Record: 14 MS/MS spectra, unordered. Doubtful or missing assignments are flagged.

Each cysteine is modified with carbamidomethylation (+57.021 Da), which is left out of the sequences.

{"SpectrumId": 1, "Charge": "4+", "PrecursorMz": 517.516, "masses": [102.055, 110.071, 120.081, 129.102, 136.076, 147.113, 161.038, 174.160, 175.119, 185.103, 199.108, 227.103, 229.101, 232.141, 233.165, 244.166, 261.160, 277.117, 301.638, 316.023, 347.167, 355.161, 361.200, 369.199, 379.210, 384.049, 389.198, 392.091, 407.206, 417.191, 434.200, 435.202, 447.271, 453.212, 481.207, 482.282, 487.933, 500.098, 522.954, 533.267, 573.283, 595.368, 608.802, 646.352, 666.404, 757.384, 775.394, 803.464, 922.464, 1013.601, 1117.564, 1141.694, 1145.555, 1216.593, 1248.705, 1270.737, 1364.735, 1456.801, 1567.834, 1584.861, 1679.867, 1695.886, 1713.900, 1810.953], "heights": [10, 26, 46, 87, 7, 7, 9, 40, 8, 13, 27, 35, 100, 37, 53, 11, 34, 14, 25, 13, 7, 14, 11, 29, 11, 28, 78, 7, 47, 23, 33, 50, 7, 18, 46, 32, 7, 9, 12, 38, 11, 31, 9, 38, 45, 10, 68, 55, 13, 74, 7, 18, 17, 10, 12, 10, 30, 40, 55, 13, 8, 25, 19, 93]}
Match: (-17.03)-QKMPFQNGIDSVGSIIHGR
Confidence: very likely, 90%
Mods: cyclisation to pyroglutamate on the N-terminus | Molecular formula: C90H143N27O27S | Calculated monoisotopic mass: 2066.0367 Da | Intensity explained: 12% | Organism: Xenopus laevis | Neutral mass: 2066.035 Da
Matched peaks: immonium H (110.071) | immonium F (120.081) | y1 (175.119) | y3 2+ (185.103) | y2 (232.141) | y3 (369.199) | y4 (482.282) | y5 (595.368)

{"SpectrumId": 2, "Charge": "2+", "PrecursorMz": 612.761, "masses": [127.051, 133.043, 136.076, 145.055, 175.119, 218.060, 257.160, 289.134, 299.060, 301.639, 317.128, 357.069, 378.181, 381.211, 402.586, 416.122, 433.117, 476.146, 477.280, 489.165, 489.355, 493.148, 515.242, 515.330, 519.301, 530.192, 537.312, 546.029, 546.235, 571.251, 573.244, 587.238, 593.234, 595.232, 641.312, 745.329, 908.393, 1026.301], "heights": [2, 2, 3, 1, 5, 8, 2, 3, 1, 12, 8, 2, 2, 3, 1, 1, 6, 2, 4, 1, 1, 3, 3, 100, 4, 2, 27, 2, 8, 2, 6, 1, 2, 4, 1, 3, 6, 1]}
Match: CGVYTEHCAK
Confidence: near certain, 99%
Mods: only the fixed ones | Molecular formula: C50H77N15O17S2 | Calculated monoisotopic mass: 1223.5063 Da | Intensity explained: 16% | Neutral mass: 1223.507 Da
Matched peaks: a1 (133.043) | immonium Y (136.076) | b2 (218.060) | a3 (289.134) | b3 (317.128) | y3 (378.181) | y4 (515.242) | y6 (745.329) | y7 (908.393)

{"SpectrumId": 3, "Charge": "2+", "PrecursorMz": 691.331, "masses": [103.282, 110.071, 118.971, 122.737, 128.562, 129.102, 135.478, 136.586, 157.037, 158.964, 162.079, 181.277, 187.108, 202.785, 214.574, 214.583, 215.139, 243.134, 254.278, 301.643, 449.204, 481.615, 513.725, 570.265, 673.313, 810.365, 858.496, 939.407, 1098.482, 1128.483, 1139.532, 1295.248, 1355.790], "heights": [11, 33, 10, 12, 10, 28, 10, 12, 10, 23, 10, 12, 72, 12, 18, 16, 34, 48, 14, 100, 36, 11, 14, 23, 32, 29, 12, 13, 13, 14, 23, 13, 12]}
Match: LELSEHTCQHK
Confidence: near certain, 99%
Mods: only the fixed ones | Molecular formula: C57H92N18O20S | Calculated monoisotopic mass: 1380.6456 Da | Intensity explained: 39% | Neutral mass: 1380.647 Da
Matched peaks: immonium H (110.071) | y1-H2O (129.102) | a2 (215.139) | b2 (243.134) | y8 2+ (513.725) | y9 2+ (570.265) | y5 (673.313) | y6 (810.365) | y7 (939.407) | b9 (1098.482) | y9 (1139.532)

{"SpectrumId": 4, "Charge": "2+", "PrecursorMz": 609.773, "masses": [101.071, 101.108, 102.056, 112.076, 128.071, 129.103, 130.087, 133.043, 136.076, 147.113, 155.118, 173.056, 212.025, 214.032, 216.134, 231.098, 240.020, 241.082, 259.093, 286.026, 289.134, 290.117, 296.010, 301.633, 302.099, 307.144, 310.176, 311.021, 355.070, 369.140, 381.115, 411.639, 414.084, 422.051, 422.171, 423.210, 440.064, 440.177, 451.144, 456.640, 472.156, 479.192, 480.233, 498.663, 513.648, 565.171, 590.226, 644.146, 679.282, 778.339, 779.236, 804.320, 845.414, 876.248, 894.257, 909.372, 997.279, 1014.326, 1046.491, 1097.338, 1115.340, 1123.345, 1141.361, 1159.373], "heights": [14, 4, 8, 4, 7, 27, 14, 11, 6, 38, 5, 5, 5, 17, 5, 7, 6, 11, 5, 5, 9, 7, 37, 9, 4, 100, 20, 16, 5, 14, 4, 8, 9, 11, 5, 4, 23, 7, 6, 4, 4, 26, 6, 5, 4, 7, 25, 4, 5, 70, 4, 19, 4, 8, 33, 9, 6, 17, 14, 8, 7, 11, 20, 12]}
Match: GDSGGPHATEYK
Confidence: near certain, 99%
Mods: none | Molecular formula: C51H75N15O20 | Calculated monoisotopic mass: 1217.5313 Da | Intensity explained: 23% | Neutral mass: 1217.531 Da
Matched peaks: immonium K (101.108) | immonium E (102.056) | y1-H2O (129.103) | y1-NH3 (130.087) | immonium Y (136.076) | y1 (147.113) | b2 (173.056) | y2 (310.176) | y7 2+ (423.210) | y9 2+ (480.233) | b7-H2O (590.226) | b8 (679.282) | y7 (845.414) | b10 (909.372) | y10 (1046.491)

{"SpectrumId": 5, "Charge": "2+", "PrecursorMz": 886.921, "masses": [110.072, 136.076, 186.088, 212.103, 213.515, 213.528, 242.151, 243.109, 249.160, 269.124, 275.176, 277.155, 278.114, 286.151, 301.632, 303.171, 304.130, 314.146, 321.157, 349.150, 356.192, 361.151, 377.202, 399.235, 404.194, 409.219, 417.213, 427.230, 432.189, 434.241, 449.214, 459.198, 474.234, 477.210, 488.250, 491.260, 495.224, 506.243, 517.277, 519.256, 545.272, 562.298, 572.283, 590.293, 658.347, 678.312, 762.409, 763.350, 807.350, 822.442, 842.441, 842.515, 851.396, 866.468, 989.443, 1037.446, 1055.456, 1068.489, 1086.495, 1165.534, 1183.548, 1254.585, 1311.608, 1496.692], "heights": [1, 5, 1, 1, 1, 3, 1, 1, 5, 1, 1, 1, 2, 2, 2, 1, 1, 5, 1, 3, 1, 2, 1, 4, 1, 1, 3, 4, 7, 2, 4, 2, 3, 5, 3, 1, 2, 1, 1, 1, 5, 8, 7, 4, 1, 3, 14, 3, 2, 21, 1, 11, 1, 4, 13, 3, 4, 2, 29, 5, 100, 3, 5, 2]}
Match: LYGGAGAPPPEGAEETEK
Confidence: near certain, 99%
Mods: none | Molecular formula: C77H117N19O29 | Calculated monoisotopic mass: 1771.8265 Da | Intensity explained: 60% | Organism: Xenopus laevis | Neutral mass: 1771.827 Da
Matched peaks: immonium Y (136.076) | int. GGA (186.088) | int. GGAG (243.109) | a2 (249.160) | b2 (277.155) | int. YGG (278.114) | int. YGGA (349.150) | y3 (377.202) | a6 (491.260) | y9 2+ (495.224) | y4 (506.243) | b6 (519.256) | a7 (562.298) | b7-H2O (572.283) | b7 (590.293) | y7 (763.350) | y9 (989.443) | y10-H2O (1068.489) | y10 (1086.495) | y11-H2O (1165.534) | y11 (1183.548) | y12 (1254.585) | y13 (1311.608) | y16 (1496.692)

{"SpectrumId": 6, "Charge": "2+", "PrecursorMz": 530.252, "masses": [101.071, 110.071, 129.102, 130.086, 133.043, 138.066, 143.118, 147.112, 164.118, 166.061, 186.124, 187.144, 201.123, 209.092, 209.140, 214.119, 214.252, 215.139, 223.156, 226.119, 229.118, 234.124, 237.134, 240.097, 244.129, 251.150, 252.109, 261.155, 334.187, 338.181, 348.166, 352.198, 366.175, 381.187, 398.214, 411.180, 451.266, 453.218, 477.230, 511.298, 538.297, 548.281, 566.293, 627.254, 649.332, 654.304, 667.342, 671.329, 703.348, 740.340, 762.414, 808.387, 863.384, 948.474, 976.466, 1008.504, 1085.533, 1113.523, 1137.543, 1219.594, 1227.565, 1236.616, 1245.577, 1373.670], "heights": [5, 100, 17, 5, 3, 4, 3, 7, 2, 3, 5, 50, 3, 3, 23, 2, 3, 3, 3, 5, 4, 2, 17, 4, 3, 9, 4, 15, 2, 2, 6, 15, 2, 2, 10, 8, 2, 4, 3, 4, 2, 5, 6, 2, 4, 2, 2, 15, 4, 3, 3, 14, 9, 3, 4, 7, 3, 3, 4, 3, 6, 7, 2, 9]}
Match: (-17.03)-QQETIENSK
Confidence: likely, 65%
Lower-ranked matches: HIDLSGCEK as its M+1 isotope - long shot, 10%
Another sequence also explains some of the peaks.
Neutral mass: 1058.489 Da
Matched peaks (top candidate): immonium Q (101.071) | y1-H2O (129.102) | y1-NH3 (130.086) | y1 (147.112) | b2 (240.097) | y4 (477.230) | y8 (948.474)

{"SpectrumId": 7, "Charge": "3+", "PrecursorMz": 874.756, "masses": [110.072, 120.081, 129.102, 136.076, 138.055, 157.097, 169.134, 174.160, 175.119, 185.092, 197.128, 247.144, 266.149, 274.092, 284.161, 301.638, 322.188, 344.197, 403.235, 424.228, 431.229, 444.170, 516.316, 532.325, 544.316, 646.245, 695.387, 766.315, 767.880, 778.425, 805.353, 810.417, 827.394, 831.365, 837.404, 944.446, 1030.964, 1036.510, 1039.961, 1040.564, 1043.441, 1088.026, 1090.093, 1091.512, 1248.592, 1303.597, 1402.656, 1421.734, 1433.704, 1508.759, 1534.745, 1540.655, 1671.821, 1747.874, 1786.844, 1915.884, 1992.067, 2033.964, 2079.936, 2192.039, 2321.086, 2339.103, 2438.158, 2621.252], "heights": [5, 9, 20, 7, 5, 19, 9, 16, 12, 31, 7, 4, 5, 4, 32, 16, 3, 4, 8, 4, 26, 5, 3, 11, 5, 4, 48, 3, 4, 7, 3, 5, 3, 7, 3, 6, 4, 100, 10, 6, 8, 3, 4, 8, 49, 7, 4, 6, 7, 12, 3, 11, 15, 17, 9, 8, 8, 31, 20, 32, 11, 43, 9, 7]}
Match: SPVFIYEDHTGKPDPEDYPIFR
Confidence: near certain, 99%
Mods: none | Molecular formula: C122H172N28O37 | Calculated monoisotopic mass: 2621.2438 Da | Intensity explained: 67% | Neutral mass: 2621.246 Da
Matched peaks: immonium H (110.072) | immonium F (120.081) | immonium Y (136.076) | a2 (157.097) | int. PV-CO (169.134) | y1 (175.119) | b2 (185.092) | int. PV (197.128) | int. VF (247.144) | b3-H2O (266.149) | b3 (284.161) | y2 (322.188) | int. PVF (344.197) | a4 (403.235) | int. HTGK (424.228) | b4 (431.229) | a5 (516.316) | y4 (532.325) | b5 (544.316) | y5 (695.387) | y13 2+ (767.880) | y6 (810.417) | y17-H2O 2+ (1030.964) | y8 (1036.510) | y10 (1248.592) | y12 (1433.704) | y13 (1534.745) | y14 (1671.821) | y15 (1786.844) | y16 (1915.884) | y18 (2192.039) | y19-H2O (2321.086) | y19 (2339.103) | y20 (2438.158)

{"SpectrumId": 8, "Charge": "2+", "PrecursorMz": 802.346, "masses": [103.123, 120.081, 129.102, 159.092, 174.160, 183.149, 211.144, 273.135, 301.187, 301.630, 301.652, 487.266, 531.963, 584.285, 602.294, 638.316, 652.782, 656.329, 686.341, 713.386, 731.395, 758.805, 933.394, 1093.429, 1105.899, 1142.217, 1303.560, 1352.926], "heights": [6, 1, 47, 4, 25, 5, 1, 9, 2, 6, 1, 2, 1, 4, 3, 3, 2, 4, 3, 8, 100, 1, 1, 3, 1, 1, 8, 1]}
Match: NWPICSDEDWGPK
Confidence: very likely, 90%
Mods: only the fixed ones | Molecular formula: C71H98N18O23S | Calculated monoisotopic mass: 1602.6773 Da | Intensity explained: 33% | Neutral mass: 1602.677 Da
Matched peaks: y1-H2O (129.102) | immonium W (159.092) | a2 (273.135) | y3 (301.187) | y4 (487.266) | y5-H2O (584.285) | y5 (602.294) | y8 (933.394) | y9 (1093.429) | y11 (1303.560)

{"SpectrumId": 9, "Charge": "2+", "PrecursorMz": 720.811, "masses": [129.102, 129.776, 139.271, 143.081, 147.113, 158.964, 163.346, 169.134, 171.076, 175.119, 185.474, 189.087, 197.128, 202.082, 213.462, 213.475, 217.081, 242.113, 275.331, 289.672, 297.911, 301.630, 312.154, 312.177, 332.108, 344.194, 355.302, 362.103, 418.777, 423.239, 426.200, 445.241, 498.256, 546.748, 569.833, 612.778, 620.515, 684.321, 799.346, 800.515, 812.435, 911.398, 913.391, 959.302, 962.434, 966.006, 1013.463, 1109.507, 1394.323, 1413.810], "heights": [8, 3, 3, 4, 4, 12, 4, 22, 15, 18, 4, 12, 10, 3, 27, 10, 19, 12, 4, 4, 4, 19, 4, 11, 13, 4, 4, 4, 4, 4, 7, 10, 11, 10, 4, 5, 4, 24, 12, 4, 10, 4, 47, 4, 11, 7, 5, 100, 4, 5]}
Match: SEDPVNDGEWHR
Confidence: near certain, 99%
Mods: none | Molecular formula: C60H85N19O23 | Calculated monoisotopic mass: 1439.6066 Da | Intensity explained: 59% | Neutral mass: 1439.607 Da
Matched peaks: int. PV-CO (169.134) | y1 (175.119) | a2 (189.087) | int. PV (197.128) | b2 (217.081) | int. DPV (312.154) | y2 (312.177) | b3 (332.108) | int. DPVN (426.200) | y3 (498.256) | y9-NH3 2+ (546.748) | y10 2+ (612.778) | y5 (684.321) | y6 (799.346) | y7 (913.391) | y9 (1109.507)

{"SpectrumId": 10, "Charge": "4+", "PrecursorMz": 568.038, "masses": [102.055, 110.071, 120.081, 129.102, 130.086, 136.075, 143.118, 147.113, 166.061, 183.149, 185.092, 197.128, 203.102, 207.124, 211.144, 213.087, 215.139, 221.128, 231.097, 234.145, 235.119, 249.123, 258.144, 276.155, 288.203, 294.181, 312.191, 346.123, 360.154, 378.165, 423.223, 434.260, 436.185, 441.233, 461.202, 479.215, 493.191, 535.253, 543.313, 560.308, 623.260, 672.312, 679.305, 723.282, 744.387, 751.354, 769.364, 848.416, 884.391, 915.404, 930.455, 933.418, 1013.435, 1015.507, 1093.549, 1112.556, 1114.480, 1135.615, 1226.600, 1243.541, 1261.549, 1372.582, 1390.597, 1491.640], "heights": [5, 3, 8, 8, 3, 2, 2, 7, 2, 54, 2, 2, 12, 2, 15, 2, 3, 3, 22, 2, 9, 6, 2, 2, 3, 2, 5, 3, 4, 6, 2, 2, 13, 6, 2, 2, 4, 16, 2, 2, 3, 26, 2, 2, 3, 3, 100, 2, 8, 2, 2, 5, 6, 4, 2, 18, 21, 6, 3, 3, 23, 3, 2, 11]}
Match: KDVSLSNEGLNPSEEHVSISK
Confidence: very likely, 90%
Mods: none | Molecular formula: C95H157N27O37 | Calculated monoisotopic mass: 2268.1234 Da | Intensity explained: 12% | Neutral mass: 2268.123 Da
Matched peaks: immonium E (102.055) | immonium H (110.071) | y1-H2O (129.102) | y1-NH3 (130.086) | y1 (147.113) | y2 (234.145) | y4 (434.260) | b5 (543.313) | b7 (744.387) | b9 (930.455) | y9 (1015.507) | y10 (1112.556) | y11 (1226.600)

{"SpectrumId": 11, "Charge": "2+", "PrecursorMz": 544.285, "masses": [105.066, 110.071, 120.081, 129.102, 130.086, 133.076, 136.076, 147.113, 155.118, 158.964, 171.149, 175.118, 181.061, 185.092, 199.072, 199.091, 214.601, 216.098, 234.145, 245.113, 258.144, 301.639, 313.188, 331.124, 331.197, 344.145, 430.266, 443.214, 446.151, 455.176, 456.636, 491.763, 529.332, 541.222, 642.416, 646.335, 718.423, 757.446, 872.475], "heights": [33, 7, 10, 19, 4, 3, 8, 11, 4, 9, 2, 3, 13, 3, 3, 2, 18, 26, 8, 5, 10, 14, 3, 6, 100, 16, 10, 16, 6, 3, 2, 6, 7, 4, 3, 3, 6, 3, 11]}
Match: SQDDIVVPSK
Confidence: near certain, 99%
Mods: none | Molecular formula: C46H78N12O18 | Calculated monoisotopic mass: 1086.5557 Da | Intensity explained: 63% | Neutral mass: 1086.555 Da
Matched peaks: y1-H2O (129.102) | y1-NH3 (130.086) | y1 (147.113) | int. PS (185.092) | b2-NH3 (199.072) | b2 (216.098) | y2 (234.145) | y3-H2O (313.188) | b3 (331.124) | y3 (331.197) | int. DDI (344.145) | y4 (430.266) | int. DDIV (443.214) | b4 (446.151) | y9-H2O 2+ (491.763) | y5 (529.332) | b5-H2O (541.222) | y6 (642.416) | y7 (757.446) | y8 (872.475)

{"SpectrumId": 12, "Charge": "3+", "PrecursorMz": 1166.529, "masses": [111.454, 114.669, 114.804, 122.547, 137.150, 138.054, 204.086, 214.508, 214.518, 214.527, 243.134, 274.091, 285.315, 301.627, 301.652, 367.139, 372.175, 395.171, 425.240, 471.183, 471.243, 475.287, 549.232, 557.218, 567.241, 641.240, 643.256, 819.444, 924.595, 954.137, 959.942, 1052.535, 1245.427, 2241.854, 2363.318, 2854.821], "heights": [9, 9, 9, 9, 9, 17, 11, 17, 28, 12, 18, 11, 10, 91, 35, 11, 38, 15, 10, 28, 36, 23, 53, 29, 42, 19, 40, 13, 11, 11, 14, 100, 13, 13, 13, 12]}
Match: IEEVIQPDQMEESQDELCSGQPFDAFTNIK
Confidence: toss-up, 60%
Neutral mass: 3496.565 Da
Matched peaks: b2 (243.134) | b3 (372.175) | b4 (471.243) | y4 (475.287) | b9 (1052.535)

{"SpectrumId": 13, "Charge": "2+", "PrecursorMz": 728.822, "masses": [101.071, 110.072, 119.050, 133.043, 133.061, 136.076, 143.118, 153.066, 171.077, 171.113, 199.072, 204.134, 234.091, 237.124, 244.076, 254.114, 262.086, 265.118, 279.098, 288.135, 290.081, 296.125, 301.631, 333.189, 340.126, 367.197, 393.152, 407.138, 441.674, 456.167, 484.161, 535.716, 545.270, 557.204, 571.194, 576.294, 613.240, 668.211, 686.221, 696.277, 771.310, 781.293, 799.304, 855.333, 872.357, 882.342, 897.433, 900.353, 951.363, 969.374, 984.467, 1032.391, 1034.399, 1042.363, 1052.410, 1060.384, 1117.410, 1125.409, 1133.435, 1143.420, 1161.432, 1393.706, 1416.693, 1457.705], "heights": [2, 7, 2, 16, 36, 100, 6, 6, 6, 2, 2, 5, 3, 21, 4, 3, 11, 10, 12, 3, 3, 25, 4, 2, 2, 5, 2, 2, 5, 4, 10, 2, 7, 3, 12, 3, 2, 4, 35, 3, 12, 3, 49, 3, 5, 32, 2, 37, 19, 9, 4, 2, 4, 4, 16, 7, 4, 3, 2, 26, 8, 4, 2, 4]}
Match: CENSDNSGLIYGK
Confidence: very likely, 90%
Mods: only the fixed ones | Molecular formula: C59H93N17O24S | Calculated monoisotopic mass: 1455.6300 Da | Intensity explained: 21% | Neutral mass: 1455.629 Da
Matched peaks: a1 (133.043) | immonium Y (136.076) | y2 (204.134) | a2 (262.086) | b2 (290.081) | y3 (367.197)

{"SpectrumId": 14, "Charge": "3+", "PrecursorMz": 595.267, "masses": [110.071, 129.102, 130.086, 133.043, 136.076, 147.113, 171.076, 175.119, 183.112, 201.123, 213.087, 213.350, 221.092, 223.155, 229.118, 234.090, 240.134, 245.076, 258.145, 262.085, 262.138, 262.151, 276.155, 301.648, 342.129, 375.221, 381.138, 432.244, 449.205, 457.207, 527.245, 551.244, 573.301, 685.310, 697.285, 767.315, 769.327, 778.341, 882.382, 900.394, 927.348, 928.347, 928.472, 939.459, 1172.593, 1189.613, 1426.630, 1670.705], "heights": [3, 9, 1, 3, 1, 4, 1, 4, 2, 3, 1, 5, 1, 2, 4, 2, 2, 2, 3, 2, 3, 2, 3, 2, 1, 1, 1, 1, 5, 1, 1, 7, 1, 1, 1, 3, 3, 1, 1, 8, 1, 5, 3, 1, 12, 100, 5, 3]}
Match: LDEGPDEKPEEGPDEK
Confidence: very likely, 90%
Mods: none | Molecular formula: C74H114N18O33 | Calculated monoisotopic mass: 1782.7796 Da | Intensity explained: 21% | Organism: Xenopus laevis | Neutral mass: 1782.779 Da
Matched peaks: y1-H2O (129.102) | y1-NH3 (130.086) | y1 (147.113) | a2 (201.123) | b2 (229.118) | y2-H2O (258.145) | y2 (276.155) | y5-H2O (527.245) | y12 2+ (685.310) | y14 2+ (778.341) | y8-H2O (882.382) | y8 (900.394) | y13 (1426.630) | y15 (1670.705)

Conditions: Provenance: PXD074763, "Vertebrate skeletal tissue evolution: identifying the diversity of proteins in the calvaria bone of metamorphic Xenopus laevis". organism=Xenopus laevis. The study characterises the protein composition of calvaria (frontoparietal) bone from metamorphic Xenopus laevis tadpoles, to compare variation between sister proteins produced by gene duplication. Bone matrix proteins were extracted sequentially with guanidine (E1) and then EDTA (E2) and analysed by shotgun proteomics. Digestion protease: trypsin. Tandem mass spectra were obtained on Q Exactive HF-X. The software merged each recognised isotope cluster into one peak at charge 1.